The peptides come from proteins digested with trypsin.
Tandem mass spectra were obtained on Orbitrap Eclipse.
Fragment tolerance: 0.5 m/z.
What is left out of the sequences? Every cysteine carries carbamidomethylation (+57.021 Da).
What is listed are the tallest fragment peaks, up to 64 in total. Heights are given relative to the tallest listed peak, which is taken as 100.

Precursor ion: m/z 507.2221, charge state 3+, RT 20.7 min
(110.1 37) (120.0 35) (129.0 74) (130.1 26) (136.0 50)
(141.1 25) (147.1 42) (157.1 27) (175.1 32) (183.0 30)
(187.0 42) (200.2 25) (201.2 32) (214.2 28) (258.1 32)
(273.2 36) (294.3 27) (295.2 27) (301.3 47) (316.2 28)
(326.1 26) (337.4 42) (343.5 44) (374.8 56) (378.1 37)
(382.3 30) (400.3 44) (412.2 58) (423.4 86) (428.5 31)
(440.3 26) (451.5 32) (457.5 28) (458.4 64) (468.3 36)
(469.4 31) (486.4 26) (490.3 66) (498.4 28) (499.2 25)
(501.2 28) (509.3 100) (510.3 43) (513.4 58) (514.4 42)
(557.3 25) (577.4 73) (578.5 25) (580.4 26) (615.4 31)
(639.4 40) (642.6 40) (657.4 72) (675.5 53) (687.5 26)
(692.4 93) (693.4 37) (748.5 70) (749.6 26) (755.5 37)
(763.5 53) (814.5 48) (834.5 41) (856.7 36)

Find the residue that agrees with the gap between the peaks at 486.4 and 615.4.
Taking the difference yields 129.0, in agreement with glutamate (E), residue mass 129.0.

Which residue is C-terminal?
Arginine, written R.

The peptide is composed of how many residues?
It has 15 residues.

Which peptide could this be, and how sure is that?
* EAVADEAAADSGEER (99%)

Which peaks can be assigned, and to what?
157.1 is y1-H2O, 175.1 is y1, 201.2 is b2, 382.3 is y7²⁺, 486.4 is b5, 490.3 is y4, 577.4 is y5, 578.5 is y5 M+1, 615.4 is b6, 692.4 is y6, 693.4 is y6 M+1, 763.5 is y7, 834.5 is y8

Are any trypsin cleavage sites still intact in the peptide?
Zero.

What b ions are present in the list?
b2, b5 and b6.